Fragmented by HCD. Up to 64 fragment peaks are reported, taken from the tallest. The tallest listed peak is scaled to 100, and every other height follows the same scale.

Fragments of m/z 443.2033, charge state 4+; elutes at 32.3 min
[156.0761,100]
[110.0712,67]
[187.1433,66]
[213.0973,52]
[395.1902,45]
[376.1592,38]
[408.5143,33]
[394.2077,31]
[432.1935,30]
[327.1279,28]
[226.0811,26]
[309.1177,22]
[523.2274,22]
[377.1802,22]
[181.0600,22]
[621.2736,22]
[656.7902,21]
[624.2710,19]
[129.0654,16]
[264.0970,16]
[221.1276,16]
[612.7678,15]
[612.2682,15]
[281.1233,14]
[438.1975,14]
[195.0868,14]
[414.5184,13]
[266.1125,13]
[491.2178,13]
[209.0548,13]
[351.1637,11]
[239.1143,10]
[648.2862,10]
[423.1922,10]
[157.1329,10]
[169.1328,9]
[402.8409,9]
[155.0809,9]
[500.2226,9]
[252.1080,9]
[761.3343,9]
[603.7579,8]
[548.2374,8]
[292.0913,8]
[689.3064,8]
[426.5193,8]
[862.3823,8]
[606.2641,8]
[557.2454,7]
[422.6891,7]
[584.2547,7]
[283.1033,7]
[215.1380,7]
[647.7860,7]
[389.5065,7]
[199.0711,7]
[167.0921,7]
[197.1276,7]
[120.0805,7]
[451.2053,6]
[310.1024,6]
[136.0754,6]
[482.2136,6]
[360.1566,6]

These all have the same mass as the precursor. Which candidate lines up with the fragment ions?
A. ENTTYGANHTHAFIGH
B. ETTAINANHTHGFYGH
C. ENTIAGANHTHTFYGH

Candidate C: ENTIAGANHTHTFYGH.

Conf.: confident, 99%
Peaks accounted for: 156.08 -> y1 | 213.10 -> y2 | 376.16 -> y3 | 523.23 -> y4 | 624.27 -> y5 | 761.33 -> y6 | 862.38 -> y7 | 500.22 -> y8^2+ | 557.25 -> y9^2+ | 621.27 -> y11^2+ | 414.52 -> y11^3+ | 656.79 -> y12^2+ | 438.20 -> y12^3+ | 195.09 -> y2-18 | 606.26 -> y5-18 | 422.69 -> y7-18^2+ | 491.22 -> y8-18^2+ | 548.24 -> y9-18^2+ | 584.25 -> y10-17^2+ | 612.27 -> y11-18^2+ | 647.79 -> y12-18^2+ | 226.08 -> b2-18 | 327.13 -> b3-18 | 689.31 -> b13-17^2+ | 129.07 -> internal AG | 187.14 -> internal TI-28 | 197.13 -> internal TI-18 | 215.14 -> internal TI | 239.11 -> internal HT | 252.11 -> internal NH | 110.07 -> immonium H | 120.08 -> immonium F | 136.08 -> immonium Y | 612.77 -> y11-18^2+ iso1 | 648.29 -> y12-18^2+ iso1